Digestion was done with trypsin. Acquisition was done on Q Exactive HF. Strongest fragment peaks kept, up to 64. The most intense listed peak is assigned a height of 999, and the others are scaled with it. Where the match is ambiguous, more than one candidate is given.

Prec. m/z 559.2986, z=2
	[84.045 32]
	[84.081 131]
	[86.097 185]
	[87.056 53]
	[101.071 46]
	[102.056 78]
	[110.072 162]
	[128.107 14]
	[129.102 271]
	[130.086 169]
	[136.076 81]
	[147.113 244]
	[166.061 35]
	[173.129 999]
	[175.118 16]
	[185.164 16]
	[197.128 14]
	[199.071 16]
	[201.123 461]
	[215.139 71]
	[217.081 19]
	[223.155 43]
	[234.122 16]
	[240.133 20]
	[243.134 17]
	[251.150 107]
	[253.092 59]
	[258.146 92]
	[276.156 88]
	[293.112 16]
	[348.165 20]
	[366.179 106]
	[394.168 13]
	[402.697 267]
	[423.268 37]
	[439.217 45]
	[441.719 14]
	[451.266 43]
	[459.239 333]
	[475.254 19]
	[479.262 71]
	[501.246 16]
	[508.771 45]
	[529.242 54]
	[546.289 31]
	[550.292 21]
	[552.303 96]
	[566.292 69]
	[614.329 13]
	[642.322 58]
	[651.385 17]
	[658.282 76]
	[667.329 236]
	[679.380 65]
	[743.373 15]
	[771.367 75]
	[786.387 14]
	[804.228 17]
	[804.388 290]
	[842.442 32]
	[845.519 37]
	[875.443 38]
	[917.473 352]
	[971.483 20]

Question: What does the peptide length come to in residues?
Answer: Peptide length = 9 residues.

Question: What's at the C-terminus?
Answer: That is lysine (K).

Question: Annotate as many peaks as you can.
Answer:
  173.129 a2+
  201.123 b2+
  917.473 y7+
  459.239 y7++
  804.388 y6+
  129.102 y1-H2O+
  402.697 y6++
  147.113 y1+
  667.329 y5+
  86.097 imm L/I
  130.086 y1-NH3+
  110.072 imm H
  84.081 imm K-NH3
  251.150 internal-LH
  366.179 internal-LHD
  552.303 y4+
  258.146 y2-H2O+
  276.156 y2+
  136.076 imm Y
  102.056 imm E
  479.262 internal-LHDL
  566.292 b5+
  679.380 b6+
  253.092 internal-HD
  529.242 internal-HDLY
  508.771 y8++
  439.217 y3+
  223.155 internal-LH-CO
  451.266 b4+
  423.268 a4+
  84.045 imm E-H2O
  842.442 b7+
  550.292 precursor-H2O++
  971.483 b8+
  651.385 a6+
  293.112 internal-YE
  786.387 y6-H2O+

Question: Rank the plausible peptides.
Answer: {"TVLHDLYEK": "secure, 99%"}

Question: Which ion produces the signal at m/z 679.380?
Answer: At m/z 679.380: b6+, corresponding to the first 6 residues (TVLHDL), charge 1+.

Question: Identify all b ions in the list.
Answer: b2, b4, b5, b6, b7 and b8.

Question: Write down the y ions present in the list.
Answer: y1, y2, y3, y4, y5, y6, y7 and y8.

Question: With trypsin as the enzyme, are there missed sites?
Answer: It has none.